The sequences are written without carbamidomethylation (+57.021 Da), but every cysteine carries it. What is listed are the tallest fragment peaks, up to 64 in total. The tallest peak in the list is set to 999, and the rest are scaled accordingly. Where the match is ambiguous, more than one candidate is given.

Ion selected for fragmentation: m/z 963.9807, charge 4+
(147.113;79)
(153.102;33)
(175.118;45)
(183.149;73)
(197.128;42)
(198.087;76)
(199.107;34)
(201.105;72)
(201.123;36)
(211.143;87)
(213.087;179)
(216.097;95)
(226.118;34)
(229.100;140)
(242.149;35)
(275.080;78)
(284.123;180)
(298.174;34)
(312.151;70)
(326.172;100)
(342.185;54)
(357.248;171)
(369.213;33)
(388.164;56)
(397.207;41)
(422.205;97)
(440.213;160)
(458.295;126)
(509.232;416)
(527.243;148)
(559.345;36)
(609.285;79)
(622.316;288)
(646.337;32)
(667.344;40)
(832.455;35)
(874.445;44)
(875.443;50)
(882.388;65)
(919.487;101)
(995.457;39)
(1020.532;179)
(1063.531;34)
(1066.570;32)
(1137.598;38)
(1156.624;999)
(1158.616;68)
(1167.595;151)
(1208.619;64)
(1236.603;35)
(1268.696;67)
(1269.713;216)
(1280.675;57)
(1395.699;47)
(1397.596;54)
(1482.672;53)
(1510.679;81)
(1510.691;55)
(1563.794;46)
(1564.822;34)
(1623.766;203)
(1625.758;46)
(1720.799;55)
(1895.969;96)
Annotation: b14 1623.77; internal-PAD 284.12; y9 1020.53; y3 357.25; y10 1167.60; y4 458.30; y8 919.49; internal-IPD 326.17; b13 1510.68; y1 147.11; internal-PDLPAD 609.29; b2 275.08; y11 1280.68; b3 388.16; b15 1720.80; internal-LPM 342.19; b12 1397.60; a13 1482.67; y12 1395.70; y14 1563.79; internal-DLPA 397.21; internal-PMIPDL 667.34; y5 559.35; y7 832.46
First choice: NCIQLAACEAHELLPMIPDLPADLFTSCLTTPIK (almost certain)
Modifications: only the fixed ones
Monoisotopic mass: 3851.8970 Da
Precursor error: -0.9 ppm
Intensity explained: 33%
Neutral mass: 3851.894 Da
Order not fixed by the main ion series: N1-C2, Q4-E12, M16-L20, P21-A22, C28-L29, P32-I33

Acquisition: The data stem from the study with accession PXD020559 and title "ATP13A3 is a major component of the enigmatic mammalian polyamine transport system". The biological material was derived from Cricetulus griseus. Sample details: strain: CHO cells; material: cells; extract: membrane fraction. Proteins were proteolysed with trypsin. What were the spectra measured on? Q Exactive HF. Note that fragments of known charge are reported as if singly charged.